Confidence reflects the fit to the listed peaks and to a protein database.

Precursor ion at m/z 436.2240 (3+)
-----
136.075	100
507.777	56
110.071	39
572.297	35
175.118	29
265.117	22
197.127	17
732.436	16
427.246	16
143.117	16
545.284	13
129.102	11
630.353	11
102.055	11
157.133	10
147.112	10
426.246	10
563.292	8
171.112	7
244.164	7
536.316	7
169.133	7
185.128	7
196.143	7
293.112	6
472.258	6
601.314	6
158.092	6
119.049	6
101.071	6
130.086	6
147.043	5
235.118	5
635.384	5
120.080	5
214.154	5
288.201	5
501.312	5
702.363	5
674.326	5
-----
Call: YEALREPMAAR (confidence 99%)
Chemical formula: C56H91N17O17S
Theoretical neutral mass: 1305.6500 Da
Mass error: +0.2 ppm
Matched intensity: 56%
Bond coverage: 6 of 10
Source protein: Spectrin alpha chain, non-erythrocytic 1 (SPTAN1, A0A671Y1K4)
Residues: 789-799
Protein's organism: Sparus aurata
Residues the ladder does not order: L4-R5, P7-A10
Peak assignments: imm(E) at 102.055 | imm(Y) at 136.075 | AL-CO internal at 157.133 | y1-NH3+ at 158.092 | y1+ at 175.118 | AL internal at 185.128 | a2+ at 265.117 | b2+ at 293.112 | y8++ at 472.258 | y9++ at 507.777 | y5+ at 545.284 | y10-H2O++ at 563.292 | y10++ at 572.297 | y6+ at 674.326

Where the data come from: Taxon: Sparus aurata. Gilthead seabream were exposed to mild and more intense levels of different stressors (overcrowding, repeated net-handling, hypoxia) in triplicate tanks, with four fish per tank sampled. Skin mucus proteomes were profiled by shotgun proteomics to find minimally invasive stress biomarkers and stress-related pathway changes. Recorded for this sample: material: skin mucus; treatment: hypoxia. Digested with trypsin. The instrument in this experiment was Q Exactive.